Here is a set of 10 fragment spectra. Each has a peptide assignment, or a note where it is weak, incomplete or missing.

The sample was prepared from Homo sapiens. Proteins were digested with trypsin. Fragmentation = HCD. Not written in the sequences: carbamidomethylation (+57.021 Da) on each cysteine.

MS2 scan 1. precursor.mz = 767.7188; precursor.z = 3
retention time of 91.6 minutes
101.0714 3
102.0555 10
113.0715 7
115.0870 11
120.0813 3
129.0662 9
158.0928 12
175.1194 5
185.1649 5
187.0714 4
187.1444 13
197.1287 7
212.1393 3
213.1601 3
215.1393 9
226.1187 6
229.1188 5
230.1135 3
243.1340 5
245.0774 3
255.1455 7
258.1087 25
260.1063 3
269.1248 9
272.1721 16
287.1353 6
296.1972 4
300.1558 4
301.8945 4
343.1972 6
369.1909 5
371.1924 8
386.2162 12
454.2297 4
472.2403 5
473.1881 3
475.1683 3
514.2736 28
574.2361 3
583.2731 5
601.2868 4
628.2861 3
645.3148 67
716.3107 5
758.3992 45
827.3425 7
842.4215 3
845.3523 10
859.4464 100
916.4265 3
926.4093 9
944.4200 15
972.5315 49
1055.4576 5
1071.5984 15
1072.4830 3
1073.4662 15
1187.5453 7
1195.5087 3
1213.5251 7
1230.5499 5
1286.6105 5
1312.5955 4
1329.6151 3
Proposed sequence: AGELTEDEVER(+0.98)VITIMQNPR - 99%
Molecular formula: C96H161N27O36S
Explained intensity: 91%
Cleavages seen: 18 of 19
Assignments: 175.1194 is y1, 272.1721 is y2, 386.2162 is y3, 514.2736 is y4, 645.3148 is y5, 758.3992 is y6, 859.4464 is y7, 972.5315 is y8, 1071.5984 is y9, 129.0662 is b2, 258.1087 is b3, 371.1924 is b4, 472.2403 is b5, 601.2868 is b6, 716.3107 is b7, 845.3523 is b8, 944.4200 is b9, 1073.4662 is b10, 1230.5499 is b11, 1329.6151 is b12, 158.0928 is y1-NH3, 255.1455 is y2-NH3, 369.1909 is y3-NH3, 628.2861 is y5-NH3, 842.4215 is y7-NH3, 454.2297 is b5-H2O, 583.2731 is b6-H2O, 827.3425 is b8-H2O, 926.4093 is b9-H2O, 1055.4576 is b10-H2O, 1213.5251 is b11-NH3, 1312.5955 is b12-NH3, 101.0714 is a2, 230.1135 is a3, 343.1972 is a4, 916.4265 is a9, 185.1649 is internal-VI-CO, 187.0714 is internal-GE, 187.1444 is internal-LT-CO, 197.1287 is internal-LT-H2O, 213.1601 is internal-VI, 215.1393 is internal-LT, 229.1188 is internal-EV, 243.1340 is internal-EL, 245.0774 is internal-ED, 260.1063 is internal-MQ, 269.1248 is internal-ER(+0.98)-H2O, 287.1353 is internal-ER(+0.98), 300.1558 is internal-GEL, 473.1881 is internal-EDEV, 475.1683 is internal-TEDE, 102.0555 is imm. E

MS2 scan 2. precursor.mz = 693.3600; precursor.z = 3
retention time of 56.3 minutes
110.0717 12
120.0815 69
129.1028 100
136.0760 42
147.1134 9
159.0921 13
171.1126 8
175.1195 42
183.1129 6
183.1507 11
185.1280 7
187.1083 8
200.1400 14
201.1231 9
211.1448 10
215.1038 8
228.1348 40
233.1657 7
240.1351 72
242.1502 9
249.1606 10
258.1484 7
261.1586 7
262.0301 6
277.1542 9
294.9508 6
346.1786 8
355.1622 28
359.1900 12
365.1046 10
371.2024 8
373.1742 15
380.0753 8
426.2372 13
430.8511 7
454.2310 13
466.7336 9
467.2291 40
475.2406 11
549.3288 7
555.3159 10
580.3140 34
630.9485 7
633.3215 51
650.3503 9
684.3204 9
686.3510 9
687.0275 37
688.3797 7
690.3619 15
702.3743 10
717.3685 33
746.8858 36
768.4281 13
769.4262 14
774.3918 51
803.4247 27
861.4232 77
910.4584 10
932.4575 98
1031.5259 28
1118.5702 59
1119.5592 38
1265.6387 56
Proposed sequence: EKDVLNIFSVASGHLYER isolated at M+1 - 80% / EKDVLN(+0.98)IFSVASGHLYER - 10%
Assignments under the best match: 175.1195 is y1, 467.2291 is y3, 580.3140 is y4, 717.3685 is y5, 359.1900 is y5(2+), 774.3918 is y6, 861.4232 is y7, 932.4575 is y8, 466.7336 is y8(2+), 1031.5259 is y9, 1118.5702 is y10, 1265.6387 is y11, 633.3215 is y11(2+), 746.8858 is y13(2+), 803.4247 is y14(2+), 910.4584 is y16(2+), 258.1484 is b2, 373.1742 is b3, 240.1351 is b2-H2O, 355.1622 is b3-H2O, 454.2310 is b4-H2O, 687.0275 is parent-H2O(3+), 171.1126 is internal-VA, 187.1083 is internal-SV, 200.1400 is internal-LN-CO, 215.1038 is internal-DV, 228.1348 is internal-LN, 233.1657 is internal-IF-CO, 249.1606 is internal-LY-CO, 261.1586 is internal-IF, 277.1542 is internal-LY, 110.0717 is imm. H, 120.0815 is imm. F, 136.0760 is imm. Y

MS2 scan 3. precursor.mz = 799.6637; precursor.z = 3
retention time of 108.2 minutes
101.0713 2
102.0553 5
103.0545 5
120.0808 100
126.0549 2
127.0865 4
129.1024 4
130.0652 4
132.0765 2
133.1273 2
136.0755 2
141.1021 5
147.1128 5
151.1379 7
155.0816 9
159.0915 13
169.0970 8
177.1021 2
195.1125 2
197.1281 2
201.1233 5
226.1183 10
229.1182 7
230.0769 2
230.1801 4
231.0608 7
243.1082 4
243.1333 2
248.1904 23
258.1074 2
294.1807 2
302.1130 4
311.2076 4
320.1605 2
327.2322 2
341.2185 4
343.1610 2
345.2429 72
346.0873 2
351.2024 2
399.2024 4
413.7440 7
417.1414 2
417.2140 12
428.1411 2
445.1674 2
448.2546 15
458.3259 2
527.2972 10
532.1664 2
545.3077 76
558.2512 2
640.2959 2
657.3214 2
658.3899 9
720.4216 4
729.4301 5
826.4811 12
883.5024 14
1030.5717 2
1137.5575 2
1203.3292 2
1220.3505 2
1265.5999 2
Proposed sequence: NQDDDDDDDDGFFGPALPPGFK - 99%
Molecular formula: C104H141N25O41
Explained intensity: 58%
Cleavages seen: 12 of 21
Assignments: 147.1128 is y1, 294.1807 is y2, 351.2024 is y3, 448.2546 is y4, 545.3077 is y5, 658.3899 is y6, 729.4301 is y7, 826.4811 is y8, 413.7440 is y8(2+), 883.5024 is y9, 1030.5717 is y10, 243.1082 is b2, 1220.3505 is b11, 129.1024 is y1-H2O, 127.0865 is internal-GP-CO, 141.1021 is internal-PA-CO, 155.0816 is internal-GP, 169.0970 is internal-PA, 195.1125 is internal-PP, 226.1183 is internal-GPA, 231.0608 is internal-DD, 346.0873 is internal-DDD, 399.2024 is internal-PPGF, 101.0713 is imm. Q, 120.0808 is imm. F

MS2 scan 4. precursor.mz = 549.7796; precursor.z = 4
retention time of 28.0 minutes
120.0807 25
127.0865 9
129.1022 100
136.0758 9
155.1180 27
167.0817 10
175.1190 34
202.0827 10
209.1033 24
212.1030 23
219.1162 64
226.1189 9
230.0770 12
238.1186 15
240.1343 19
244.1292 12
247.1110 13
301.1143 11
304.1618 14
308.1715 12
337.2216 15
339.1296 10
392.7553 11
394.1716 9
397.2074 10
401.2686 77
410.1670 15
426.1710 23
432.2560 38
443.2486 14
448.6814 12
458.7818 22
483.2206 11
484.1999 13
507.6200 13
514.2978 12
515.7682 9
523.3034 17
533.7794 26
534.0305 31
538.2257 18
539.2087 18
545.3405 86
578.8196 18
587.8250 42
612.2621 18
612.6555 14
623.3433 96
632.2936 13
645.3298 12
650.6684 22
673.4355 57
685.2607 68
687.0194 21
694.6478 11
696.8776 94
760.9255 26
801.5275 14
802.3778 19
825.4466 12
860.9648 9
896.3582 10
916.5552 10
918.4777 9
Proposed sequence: M(+15.99)VNDAEKFAEEDKKLKER - 99%
Molecular formula: C93H154N26O33S
Explained intensity: 64%
Cleavages seen: 16 of 17
Assignments: 175.1190 is y1, 304.1618 is y2, 432.2560 is y3, 545.3405 is y4, 673.4355 is y5, 337.2216 is y5(2+), 801.5275 is y6, 401.2686 is y6(2+), 916.5552 is y7, 458.7818 is y7(2+), 523.3034 is y8(2+), 587.8250 is y9(2+), 623.3433 is y10(2+), 696.8776 is y11(2+), 760.9255 is y12(2+), 507.6200 is y12(3+), 825.4466 is y13(2+), 860.9648 is y14(2+), 918.4777 is y15(2+), 612.6555 is y15(3+), 650.6684 is y16(3+), 247.1110 is b2, 392.7553 is y6-NH3(2+), 514.2978 is y8-H2O(2+), 578.8196 is y9-H2O(2+), 483.2206 is b5-CH4SO, 612.2621 is b6-CH4SO, 394.1716 is b7-NH3(2+), 219.1162 is a2, 533.7794 is parent-CH4SO(4+), 202.0827 is internal-ND-CO, 230.0770 is internal-ND, 244.1292 is internal-DK, 301.1143 is internal-NDA, 120.0807 is imm. F, 534.0305 is parent-CH4SO(4+)+i

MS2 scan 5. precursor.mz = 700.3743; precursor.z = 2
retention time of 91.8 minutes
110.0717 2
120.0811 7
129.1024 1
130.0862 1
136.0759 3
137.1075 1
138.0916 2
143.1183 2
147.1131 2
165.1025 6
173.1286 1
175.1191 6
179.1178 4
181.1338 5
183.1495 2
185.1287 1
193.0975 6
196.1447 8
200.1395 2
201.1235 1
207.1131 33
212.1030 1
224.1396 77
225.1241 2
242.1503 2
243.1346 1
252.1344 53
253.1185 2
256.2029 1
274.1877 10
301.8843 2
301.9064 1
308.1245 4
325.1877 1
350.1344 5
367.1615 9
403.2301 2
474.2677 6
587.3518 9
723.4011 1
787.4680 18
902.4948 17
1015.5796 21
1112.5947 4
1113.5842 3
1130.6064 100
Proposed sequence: (+42.01)-NLDLDSIIAEVR - 99%
Molecular formula: C60H102N16O22
Explained intensity: 59%
Cleavages seen: 9 of 11
Assignments: 175.1191 is y1, 274.1877 is y2, 403.2301 is y3, 474.2677 is y4, 587.3518 is y5, 787.4680 is y7, 902.4948 is y8, 1015.5796 is y9, 1130.6064 is y10, 1112.5947 is y10-H2O, 1113.5842 is y10-NH3, 252.1344 is b2-H2O, 253.1185 is b2-NH3, 367.1615 is b3-H2O, 242.1503 is a2, 173.1286 is internal-SI-CO, 185.1287 is internal-IA, 201.1235 is internal-SI

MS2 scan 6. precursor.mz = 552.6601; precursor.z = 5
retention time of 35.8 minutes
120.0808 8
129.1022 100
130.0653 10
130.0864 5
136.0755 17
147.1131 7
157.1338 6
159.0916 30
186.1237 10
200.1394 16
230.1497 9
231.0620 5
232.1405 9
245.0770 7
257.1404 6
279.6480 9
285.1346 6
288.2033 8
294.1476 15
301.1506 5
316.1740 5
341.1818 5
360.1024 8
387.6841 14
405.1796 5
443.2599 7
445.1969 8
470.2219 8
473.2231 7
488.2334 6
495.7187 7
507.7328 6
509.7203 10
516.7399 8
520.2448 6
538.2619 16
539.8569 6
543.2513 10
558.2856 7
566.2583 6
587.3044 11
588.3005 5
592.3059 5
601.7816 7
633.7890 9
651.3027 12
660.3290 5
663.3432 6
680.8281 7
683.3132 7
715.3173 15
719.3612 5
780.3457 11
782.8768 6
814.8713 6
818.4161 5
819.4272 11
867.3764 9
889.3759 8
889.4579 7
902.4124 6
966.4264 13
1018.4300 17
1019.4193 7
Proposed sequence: AKKDDTDDEIAKYDGKWEVEEM(+15.99)K - 99%
Molecular formula: C118H183N29O45S
Explained intensity: 62%
Cleavages seen: 15 of 22
Assignments: 147.1131 is y1, 294.1476 is y2, 651.3027 is y5, 780.3457 is y6, 966.4264 is y7, 633.7890 is y10(2+), 715.3173 is y11(2+), 814.8713 is y13(2+), 200.1394 is b2, 443.2599 is b4, 558.2856 is b5, 279.6480 is b5(2+), 387.6841 is b7(2+), 889.3759 is b8, 445.1969 is b8(2+), 1018.4300 is b9, 509.7203 is b9(2+), 566.2583 is b10(2+), 601.7816 is b11(2+), 129.1022 is y1-H2O, 130.0864 is y1-NH3, 230.1497 is y2-CH4SO, 405.1796 is y3-H2O, 488.2334 is y4-CH4SO, 587.3044 is y5-CH4SO, 539.8569 is parent-CH4SO(5+), 301.1506 is internal-DGK, 360.1024 is internal-DDE, 136.0755 is imm. Y, 159.0916 is imm. W

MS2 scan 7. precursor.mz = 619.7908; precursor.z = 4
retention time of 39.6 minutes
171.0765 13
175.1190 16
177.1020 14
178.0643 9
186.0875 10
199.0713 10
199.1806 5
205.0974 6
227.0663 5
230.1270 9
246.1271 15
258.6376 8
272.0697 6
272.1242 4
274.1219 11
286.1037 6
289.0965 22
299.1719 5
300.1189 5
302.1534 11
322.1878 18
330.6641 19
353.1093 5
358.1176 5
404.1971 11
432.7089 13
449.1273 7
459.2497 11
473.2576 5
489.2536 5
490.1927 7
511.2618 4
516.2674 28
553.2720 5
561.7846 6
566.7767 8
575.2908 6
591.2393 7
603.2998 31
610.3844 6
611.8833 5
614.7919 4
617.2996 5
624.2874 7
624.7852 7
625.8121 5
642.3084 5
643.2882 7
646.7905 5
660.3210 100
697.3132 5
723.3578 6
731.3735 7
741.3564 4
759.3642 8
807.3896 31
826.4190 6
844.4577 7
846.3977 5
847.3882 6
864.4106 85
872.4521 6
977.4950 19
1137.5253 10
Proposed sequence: (+42.01)-M(+15.99)SESGFKLLCQCLGFGSGHFR - 90%
Molecular formula: C107H162N30O32S3
Explained intensity: 71%
Cleavages seen: 10 of 20
Assignments: 175.1190 is y1, 322.1878 is y2, 459.2497 is y3, 230.1270 is y3(2+), 516.2674 is y4, 258.6376 is y4(2+), 603.2998 is y5, 302.1534 is y5(2+), 660.3210 is y6, 330.6641 is y6(2+), 807.3896 is y7, 404.1971 is y7(2+), 864.4106 is y8, 432.7089 is y8(2+), 977.4950 is y9, 489.2536 is y9(2+), 1137.5253 is y10, 642.3084 is y6-H2O, 643.2882 is y6-NH3, 846.3977 is y8-H2O, 847.3882 is y8-NH3, 624.2874 is y11-H2O(2+), 624.7852 is y11-NH3(2+), 177.1020 is internal-GF-CO, 205.0974 is internal-GF, 246.1271 is internal-LC-CO, 274.1219 is internal-LC, 289.0965 is internal-CQ, 449.1273 is internal-CQC

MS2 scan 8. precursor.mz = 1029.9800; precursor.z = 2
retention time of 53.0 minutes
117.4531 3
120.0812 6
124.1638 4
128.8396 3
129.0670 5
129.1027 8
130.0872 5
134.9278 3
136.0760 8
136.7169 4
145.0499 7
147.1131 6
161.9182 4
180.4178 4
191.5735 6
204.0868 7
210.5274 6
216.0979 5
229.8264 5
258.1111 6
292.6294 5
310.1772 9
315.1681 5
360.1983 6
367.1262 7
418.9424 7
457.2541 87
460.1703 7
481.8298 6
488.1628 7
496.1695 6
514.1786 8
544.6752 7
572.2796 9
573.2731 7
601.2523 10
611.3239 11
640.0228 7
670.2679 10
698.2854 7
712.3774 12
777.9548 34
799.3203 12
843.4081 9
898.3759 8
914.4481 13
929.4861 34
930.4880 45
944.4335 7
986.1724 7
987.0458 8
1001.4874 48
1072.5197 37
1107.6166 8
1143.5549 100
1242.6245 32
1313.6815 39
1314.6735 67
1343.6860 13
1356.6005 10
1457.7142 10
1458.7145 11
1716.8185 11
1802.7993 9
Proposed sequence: GAEDDLN(+0.98)TVAAGTMTGMLYK - 95%
Molecular formula: C86H139N21O33S2
Explained intensity: 41%
Cleavages seen: 14 of 19
Assignments: 147.1131 is y1, 310.1772 is y2, 611.3239 is y5, 712.3774 is y6, 843.4081 is y7, 1001.4874 is y9, 1072.5197 is y10, 1143.5549 is y11, 572.2796 is y11(2+), 1242.6245 is y12, 1343.6860 is y13, 1458.7145 is y14, 129.0670 is b2, 258.1111 is b3, 488.1628 is b5, 601.2523 is b6, 129.1027 is y1-H2O, 130.0872 is y1-NH3, 799.3203 is b8-H2O, 898.3759 is b9-H2O, 460.1703 is a5, 136.0760 is imm. Y

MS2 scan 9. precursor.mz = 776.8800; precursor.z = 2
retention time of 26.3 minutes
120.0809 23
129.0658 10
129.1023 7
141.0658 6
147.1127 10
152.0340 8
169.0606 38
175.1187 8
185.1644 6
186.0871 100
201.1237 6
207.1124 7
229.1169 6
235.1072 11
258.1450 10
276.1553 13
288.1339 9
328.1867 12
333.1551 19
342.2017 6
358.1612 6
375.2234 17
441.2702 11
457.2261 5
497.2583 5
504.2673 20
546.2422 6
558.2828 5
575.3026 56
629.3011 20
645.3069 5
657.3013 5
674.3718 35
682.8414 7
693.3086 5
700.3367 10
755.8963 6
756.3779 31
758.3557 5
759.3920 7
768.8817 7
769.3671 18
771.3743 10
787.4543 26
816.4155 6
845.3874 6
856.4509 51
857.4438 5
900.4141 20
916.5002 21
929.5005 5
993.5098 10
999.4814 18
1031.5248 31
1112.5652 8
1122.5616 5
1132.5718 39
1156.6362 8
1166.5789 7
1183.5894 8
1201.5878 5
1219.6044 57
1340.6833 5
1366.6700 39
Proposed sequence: GQFSTDELVAEVEK isolated at M+1 - 90%
Molecular formula: C67H106N16O26
Explained intensity: 61%
Cleavages seen: 12 of 13
Assignments: 147.1127 is y1, 276.1553 is y2, 375.2234 is y3, 504.2673 is y4, 575.3026 is y5, 674.3718 is y6, 787.4543 is y7, 916.5002 is y8, 1031.5248 is y9, 1132.5718 is y10, 1219.6044 is y11, 1366.6700 is y12, 186.0871 is b2, 333.1551 is b3, 129.1023 is y1-H2O, 258.1450 is y2-H2O, 1201.5878 is y11-H2O, 169.0606 is b2-NH3, 201.1237 is internal-EV-CO, 207.1124 is internal-FS-CO, 229.1169 is internal-EV, 235.1072 is internal-FS, 342.2017 is internal-ELV, 358.1612 is internal-DEL, 457.2261 is internal-DELV, 120.0809 is imm. F

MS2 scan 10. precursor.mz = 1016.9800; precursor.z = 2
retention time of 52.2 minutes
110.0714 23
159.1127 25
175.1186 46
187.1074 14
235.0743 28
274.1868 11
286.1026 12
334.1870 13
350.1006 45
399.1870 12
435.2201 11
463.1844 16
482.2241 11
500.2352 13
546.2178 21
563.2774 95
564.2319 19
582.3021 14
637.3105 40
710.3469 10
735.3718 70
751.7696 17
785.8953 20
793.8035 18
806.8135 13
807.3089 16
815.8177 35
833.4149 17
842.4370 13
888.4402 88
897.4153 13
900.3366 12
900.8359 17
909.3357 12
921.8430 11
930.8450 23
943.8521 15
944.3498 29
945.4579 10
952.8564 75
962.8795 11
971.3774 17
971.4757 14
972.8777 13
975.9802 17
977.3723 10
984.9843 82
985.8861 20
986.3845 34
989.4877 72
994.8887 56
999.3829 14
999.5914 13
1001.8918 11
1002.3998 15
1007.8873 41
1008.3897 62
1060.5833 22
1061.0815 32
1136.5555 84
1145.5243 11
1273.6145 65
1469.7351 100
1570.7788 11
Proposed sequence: M(+15.99)SDLTPVHFTPLDSSVDR - 99%
Molecular formula: C87H137N23O31S
Explained intensity: 60%
Cleavages seen: 10 of 17
Assignments: 175.1186 is y1, 563.2774 is y5, 888.4402 is y8, 989.4877 is y9, 1136.5555 is y10, 1273.6145 is y11, 637.3105 is y11(2+), 1469.7351 is y13, 735.3718 is y13(2+), 1570.7788 is y14, 785.8953 is y14(2+), 842.4370 is y15(2+), 235.0743 is b2, 350.1006 is b3, 463.1844 is b4, 564.2319 is b5, 897.4153 is b8, 1145.5243 is b10, 971.4757 is y9-H2O, 286.1026 is b3-CH4SO, 399.1870 is b4-CH4SO, 500.2352 is b5-CH4SO, 546.2178 is b5-H2O, 833.4149 is b8-CH4SO, 984.9843 is parent-CH4SO(2+), 159.1127 is internal-SV-CO, 187.1074 is internal-SV, 334.1870 is internal-PVH, 582.3021 is internal-PVHFT, 110.0714 is imm. H